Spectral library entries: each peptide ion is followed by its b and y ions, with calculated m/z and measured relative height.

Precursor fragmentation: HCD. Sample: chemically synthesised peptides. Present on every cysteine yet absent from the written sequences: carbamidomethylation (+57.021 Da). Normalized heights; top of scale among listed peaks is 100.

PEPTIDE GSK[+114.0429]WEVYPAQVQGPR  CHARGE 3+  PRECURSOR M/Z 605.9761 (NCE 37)
(175.119,5) y1+, (272.172,4) y2+, (329.193,20) y3+,
(387.199,9) b3+, (426.738,20) y8++, (457.252,28) y4+,
(508.270,3) y9++, (556.320,32) y5+, (573.278,4) b4+,
(684.379,40) y6+, (702.321,12) b5+, (744.367,2) b12++,
(755.416,42) y7+, (801.389,17) b6+, (836.434,2) y13++,
(852.469,100) y8+, (964.452,5) b7+, (1015.532,7) y9+,
(1114.600,1) y10+

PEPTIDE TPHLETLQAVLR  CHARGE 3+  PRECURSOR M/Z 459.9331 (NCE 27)
(175.119,13) y1+, (194.139,3) y3++, (229.658,2) y4++,
(288.203,22) y2+, (289.650,2) b5++, (293.687,4) y5++,
(336.167,3) b3+, (340.174,6) b6++, (350.229,2) y6++,
(387.271,30) y3+, (396.716,5) b7++, (449.251,4) b4+,
(458.309,100) y4+, (460.745,4) b8++, (578.293,13) b5+,
(586.367,77) y5+, (679.341,45) b6+, (699.451,2) y6+,
(792.425,14) b7+, (920.484,4) b8+, (991.521,3) b9+

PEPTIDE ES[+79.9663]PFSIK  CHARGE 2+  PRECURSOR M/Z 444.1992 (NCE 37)
(147.113,100) y1+, (260.197,33) y2+, (296.179,10) y5++,
(297.048,5) b2+, (347.229,78) y3+, (494.297,64) y4+,
(591.350,21) y5+

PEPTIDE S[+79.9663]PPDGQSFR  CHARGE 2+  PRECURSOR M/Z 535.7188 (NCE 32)
(175.119,5) y1+, (322.187,2) y2+, (403.693,17) y7++,
(409.219,8) y3+, (452.220,42) y8++, (537.278,4) y4+,
(594.299,27) y5+, (709.326,49) y6+, (806.379,100) y7+

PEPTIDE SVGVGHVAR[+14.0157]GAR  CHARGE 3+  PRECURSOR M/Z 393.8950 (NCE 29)
(175.119,4) y1+, (187.108,9) b2+, (244.129,4) b3+,
(322.204,2) y6++, (390.733,4) y7++, (419.244,24) y8++,
(468.778,5) y9++, (497.289,100) y10++, (546.823,2) y11++

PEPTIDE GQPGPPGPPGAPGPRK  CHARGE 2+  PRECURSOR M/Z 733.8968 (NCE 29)
(186.087,5) b2+, (437.214,1) b5+, (515.793,3) y11++,
(554.341,4) y5+, (564.320,46) y12++, (592.830,7) y13++,
(641.357,100) y14++, (876.505,6) y9+, (933.526,2) y10+,
(1030.579,10) y11+, (1127.632,4) y12+, (1184.653,3) y13+,
(1281.706,8) y14+

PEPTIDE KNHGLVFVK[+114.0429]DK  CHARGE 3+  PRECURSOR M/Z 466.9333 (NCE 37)
(147.113,9) y1+, (190.606,5) b3++, (219.116,6) b4++,
(243.145,11) b2+, (262.140,25) y2+, (275.658,16) b5++,
(325.193,11) b6++, (380.204,5) b3+, (398.727,3) b7++,
(437.226,18) b4+, (448.261,4) b8++, (504.278,100) y3+,
(550.310,34) b5+, (603.346,45) y4+, (649.378,16) b6+,
(750.414,31) y5+, (796.446,4) b7+, (849.483,4) y6+

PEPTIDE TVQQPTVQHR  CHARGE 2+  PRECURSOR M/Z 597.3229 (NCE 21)
(175.119,2) y1+, (201.123,14) b2+, (312.178,7) y2+,
(329.182,26) b3+, (433.236,7) y7++, (440.236,9) y3+,
(457.241,30) b4+, (497.265,84) y8++, (546.799,3) y9++,
(737.405,100) y6+, (865.464,31) y7+, (882.468,2) b8+,
(993.522,17) y8+, (1019.527,5) b9+

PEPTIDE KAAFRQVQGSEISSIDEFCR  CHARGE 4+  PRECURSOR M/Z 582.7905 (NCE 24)
(175.119,6) y1+, (241.613,3) y3++, (335.150,7) y2+,
(363.647,6) y5++, (420.189,7) y6++, (439.242,3) b12+++,
(463.705,3) y7++, (468.253,7) b13+++, (482.218,28) y3+,
(507.221,2) y8++, (537.296,4) b10++, (601.817,64) b11++,
(611.261,29) y4+, (658.359,35) b12++, (701.875,28) b13++,
(726.288,100) y5+, (745.392,58) b14++, (801.934,8) b15++,
(839.372,10) y6+, (859.447,10) b16++, (923.968,2) b17++,
(926.404,6) y7+, (1013.436,6) y8+

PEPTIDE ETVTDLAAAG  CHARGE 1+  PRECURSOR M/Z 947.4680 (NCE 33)
(147.076,4) y2+, (231.098,36) b2+, (289.151,5) y4+,
(330.166,100) b3+, (431.214,25) b4+, (546.241,55) b5+,
(659.325,21) b6+, (730.362,36) b7+, (801.399,19) b8+

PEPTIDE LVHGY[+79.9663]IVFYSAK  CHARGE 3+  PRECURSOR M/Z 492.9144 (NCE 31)
(147.113,19) y1+, (213.160,1) b2+, (218.150,20) y2+,
(234.626,1) y4++, (305.182,49) y3+, (308.160,10) y5++,
(325.639,7) b5++, (350.219,12) b3+, (382.181,2) b6++,
(407.240,7) b4+, (468.245,64) y4+, (615.314,96) y5+,
(632.792,7) y10++, (650.270,100) b5+, (682.326,4) y11++,
(714.382,22) y6+, (763.354,83) b6+, (862.422,29) b7+,
(1009.491,4) b8+, (1127.517,1) y9+